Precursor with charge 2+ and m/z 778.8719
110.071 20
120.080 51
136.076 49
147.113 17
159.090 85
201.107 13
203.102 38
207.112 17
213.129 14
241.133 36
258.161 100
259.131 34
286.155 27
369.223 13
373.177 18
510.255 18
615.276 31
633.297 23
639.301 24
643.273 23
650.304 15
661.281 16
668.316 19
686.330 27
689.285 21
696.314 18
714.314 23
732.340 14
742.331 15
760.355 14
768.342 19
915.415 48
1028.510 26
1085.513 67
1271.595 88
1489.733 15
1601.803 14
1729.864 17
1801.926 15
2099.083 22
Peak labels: [(147.113, "y1 +K"), (510.255, "y4 +AYE"), (639.301, "y5 +E"), (768.342, "y6 +E"), (915.415, "y7 +F"), (1028.510, "y8 +L"), (1085.513, "y9 +G"), (1271.595, "y10 +W"), (286.155, "b2 +WV"), (259.131, "y2-17"), (258.161, "a2"), (120.080, "imm. F"), (136.076, "imm. Y"), (159.090, "imm. W")]
Peptide: WVWGLFEEAYEK 99%
Modified residues: none; Molecular formula: C77H101N15O20; Monoisotopic mass: 1555.7347 Da; Error: -3.5 ppm; Matched intensity: 56%; Backbone bonds with an ion: 8 of 11; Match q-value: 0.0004; Measured neutral mass: 1555.729 Da

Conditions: The digestion used trypsin.